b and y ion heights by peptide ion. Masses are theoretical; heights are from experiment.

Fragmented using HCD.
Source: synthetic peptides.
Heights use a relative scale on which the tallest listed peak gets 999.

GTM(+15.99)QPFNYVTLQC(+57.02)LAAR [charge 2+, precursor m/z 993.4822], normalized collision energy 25
175.119	140	y1
246.156	190	y2
306.112	230	b3
317.193	240	y3
430.277	120	y4
434.170	519	b4
531.223	60	b5
590.308	340	y5
678.292	110	b6
718.366	490	y6
776.901	320	y13 2+
792.334	100	b7
831.451	300	y7
840.930	130	y14 2+
914.448	110	y15 2+
932.498	899	y8
955.398	130	b8
964.971	10	y16 2+
1031.567	629	y9
1054.466	130	b9
1155.514	40	b10
1194.630	410	y10
1268.598	50	b11
1308.673	250	y11
1396.657	30	b12
1455.741	100	y12
1552.794	999	y13
1669.771	10	b14
1680.853	70	y14

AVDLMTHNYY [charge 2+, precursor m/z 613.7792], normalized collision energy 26
171.113	430	b2
182.081	300	y1
286.140	480	b3
345.145	60	y2
399.224	120	b4
441.711	30	b8 2+
459.187	20	y3
523.242	70	b9 2+
530.264	30	b5
578.261	20	y9 2+
596.246	130	y4
697.294	270	y5
768.371	30	b7
828.334	380	y6
882.414	220	b8
941.419	210	y7
1045.477	330	b9
1056.446	999	y8
1155.514	20	y9

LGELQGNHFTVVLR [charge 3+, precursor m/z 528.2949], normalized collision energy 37
171.113	470	b2
175.119	470	y1
288.203	180	y2
300.155	440	b3
387.271	270	y3
413.239	30	b4
436.261	270	y7 2+
486.340	270	y4
493.283	70	y8 2+
521.793	180	y9 2+
585.823	130	y10 2+
587.388	859	y5
642.365	290	y11 2+
648.341	10	b12 2+
706.886	50	y12 2+
734.456	999	y6
849.421	20	b8
871.515	410	y7
985.558	180	y8
1042.579	709	y9
1170.638	190	y10
1283.722	30	y11

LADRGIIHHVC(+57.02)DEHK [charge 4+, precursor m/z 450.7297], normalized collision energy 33
147.113	420	y1
185.128	80	b2
284.172	410	y2
413.214	200	y3
438.756	20	b8 2+
462.703	619	y7 2+
500.921	80	y12 3+
507.286	100	b9 2+
513.278	220	b5
528.241	90	y4
531.233	110	y8 2+
539.263	180	y13 3+
562.943	999	y14 3+
587.775	30	y9 2+
626.362	549	b6
672.828	20	y11 2+
688.272	470	y5
694.349	70	b12 2+
739.446	120	b7
787.340	509	y6
876.505	210	b8
924.399	180	y7
1061.458	30	y8

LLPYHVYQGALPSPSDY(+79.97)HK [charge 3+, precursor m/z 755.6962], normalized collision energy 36
147.113	110	y1
227.175	190	b2
284.172	130	y2
413.660	470	y6 2+
457.176	110	y7 2+
505.703	210	y8 2+
527.201	300	y3
562.245	40	y9 2+
624.350	130	b5
642.228	100	y4
723.419	250	b6
729.260	280	y5
826.313	999	y6
913.345	230	y7
1010.398	839	y8
1071.562	170	b9
1123.482	30	y9
1142.599	380	b10
1251.541	30	y11
1255.683	70	b11

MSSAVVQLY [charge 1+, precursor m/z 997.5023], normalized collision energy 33
182.081	390	y1
219.080	130	b2
295.165	150	y2
306.112	120	b3
377.149	679	b4
423.224	120	y3
476.217	999	b5
575.286	280	b6
703.344	120	b7
816.428	90	b8

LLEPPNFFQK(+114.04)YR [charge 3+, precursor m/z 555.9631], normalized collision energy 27
175.119	20	y1
227.175	220	b2
338.182	50	y2
356.218	50	b3
428.227	20	y5 2+
501.761	10	y6 2+
580.320	80	y3
607.309	160	y8 2+
655.836	999	y9 2+
664.366	30	b6
708.379	140	y4
720.357	60	y10 2+
776.899	10	y11 2+
811.435	40	b7
855.447	110	y5
1002.516	40	y6
1116.558	10	y7
1213.611	50	y8

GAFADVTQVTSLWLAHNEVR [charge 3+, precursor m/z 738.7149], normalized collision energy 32
129.066	130	b2
175.119	180	y1
274.187	310	y2
276.134	929	b3
327.670	50	y5 2+
347.171	160	b4
403.230	80	y3
419.730	60	y7 2+
462.198	170	b5
512.770	100	y8 2+
517.273	340	y4
561.267	120	b6
569.312	100	y9 2+
612.828	110	y10 2+
654.332	639	y5
662.314	60	b7
663.352	390	y11 2+
712.886	390	y12 2+
725.369	969	y6
776.915	260	y13 2+
827.439	899	y14 2+
838.453	809	y7
876.973	260	y15 2+
934.487	529	y16 2+
970.005	400	y17 2+
1024.532	999	y8
1043.539	40	y18 2+
1137.616	290	y9
1224.648	430	y10
1325.696	789	y11
1424.765	300	y12
1552.823	40	y13
1653.871	40	y14

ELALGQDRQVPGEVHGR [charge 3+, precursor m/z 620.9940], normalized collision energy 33
175.119	70	y1
232.140	20	y2
243.134	200	b2
314.171	130	b3
369.199	80	y3
376.196	290	y7 2+
468.268	120	y4
567.810	170	y10 2+
597.310	40	y5
625.323	70	y11 2+
654.332	200	y6
689.353	100	y12 2+
717.863	979	y13 2+
751.385	949	y7
774.406	599	y14 2+
809.924	999	y15 2+
850.453	30	y8
866.466	60	y16 2+
1011.522	50	b9
1110.590	60	b10

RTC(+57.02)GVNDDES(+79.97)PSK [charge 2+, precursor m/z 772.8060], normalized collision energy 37
147.113	230	y1
234.145	190	y2
331.198	579	y3
475.208	50	b4
574.277	250	b5
688.320	170	b6
803.346	490	b7
918.373	999	b8
1047.416	210	b9

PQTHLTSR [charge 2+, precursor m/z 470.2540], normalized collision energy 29
175.119	100	y1
226.119	559	b2
262.151	30	y2
307.174	100	y5 2+
327.166	140	b3
357.698	120	y6 2+
363.199	160	y3
421.728	120	y7 2+
464.225	100	b4
476.283	280	y4
577.309	40	b5
613.342	370	y5
714.389	999	y6
842.448	310	y7

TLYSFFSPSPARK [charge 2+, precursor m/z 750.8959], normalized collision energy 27
147.113	40	y1
215.139	410	b2
303.214	20	y2
378.202	170	b3
465.234	110	b4
471.304	110	y4
518.782	70	y9 2+
558.336	40	y5
562.298	200	y10 2+
612.303	50	b5
643.830	849	y11 2+
655.389	829	y6
677.843	20	b12 2+
700.372	70	y12 2+
742.421	999	y7
759.371	60	b6
846.403	40	b7
889.489	789	y8
1030.488	10	b9
1036.557	310	y9
1123.589	519	y10
1286.653	330	y11
1354.679	30	b12

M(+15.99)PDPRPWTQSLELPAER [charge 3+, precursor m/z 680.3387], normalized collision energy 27
175.119	70	y1
236.629	80	y4 2+
245.095	80	b2
293.171	40	y5 2+
360.122	100	b3
472.251	380	y4
563.261	90	b9 2+
585.336	240	y5
606.777	160	b10 2+
663.319	70	b11 2+
714.378	370	y6
727.840	140	b12 2+
784.382	40	b13 2+
827.462	140	y7
840.447	999	y14 2+
897.960	50	y15 2+
914.494	230	y8
946.487	90	y16 2+
997.456	30	b8
1042.553	50	y9
1125.515	40	b9
1212.547	60	b10

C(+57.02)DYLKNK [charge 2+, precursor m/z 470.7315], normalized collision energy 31
147.113	999	y1
261.156	619	y2
276.065	889	b2
333.203	220	y5 2+
389.251	430	y3
390.716	70	y6 2+
439.128	609	b3
502.335	350	y4
665.398	659	y5
780.425	310	y6
794.350	110	b6